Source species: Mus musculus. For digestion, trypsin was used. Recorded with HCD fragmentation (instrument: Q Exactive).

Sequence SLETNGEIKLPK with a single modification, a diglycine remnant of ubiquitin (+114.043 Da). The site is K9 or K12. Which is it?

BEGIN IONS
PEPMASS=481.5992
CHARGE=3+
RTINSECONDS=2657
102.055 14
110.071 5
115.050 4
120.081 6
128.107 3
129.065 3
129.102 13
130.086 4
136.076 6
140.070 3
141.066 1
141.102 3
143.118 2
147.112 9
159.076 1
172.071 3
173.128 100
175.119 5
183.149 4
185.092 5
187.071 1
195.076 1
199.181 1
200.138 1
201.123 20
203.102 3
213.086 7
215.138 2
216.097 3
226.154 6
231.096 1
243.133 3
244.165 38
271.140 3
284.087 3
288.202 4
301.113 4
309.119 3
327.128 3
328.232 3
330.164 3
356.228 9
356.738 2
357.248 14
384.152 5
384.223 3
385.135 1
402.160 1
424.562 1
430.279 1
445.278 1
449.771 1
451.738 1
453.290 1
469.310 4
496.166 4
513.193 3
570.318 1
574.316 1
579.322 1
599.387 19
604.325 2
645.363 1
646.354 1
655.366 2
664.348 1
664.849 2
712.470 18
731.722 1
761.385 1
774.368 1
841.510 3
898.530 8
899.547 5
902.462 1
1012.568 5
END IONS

Site = K9; peptide = SLETNGEIK(gg)LPK. Judged by y1 at 147.112, y2 at 244.165 and y3 at 357.248, the fit is to K9 and not to K12.

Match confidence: confident, 99%
Assigned peaks:
imm. E: 102.055
y1-H2O: 129.102
y1-NH3: 130.086
y1: 147.112
internal GE-CO: 159.076
internal NG: 172.071
a2: 173.128
internal GE: 187.071
b2: 201.123
internal ET-CO: 203.102
internal ET-H2O: 213.086
internal LE-CO: 215.138
internal TN: 216.097
y2-H2O: 226.154
internal ET: 231.096
internal LE: 243.133
y2: 244.165
internal NGE: 301.113
internal IK(gg)-CO: 328.232
b3: 330.164
internal IK(gg): 356.228
y5^2: 356.738
y3: 357.248
internal ETNG: 402.160
y7^2: 449.771
internal IK(gg)L: 469.310
y4: 599.387
y5: 712.470
y6: 841.510
y7: 898.530
y8: 1012.568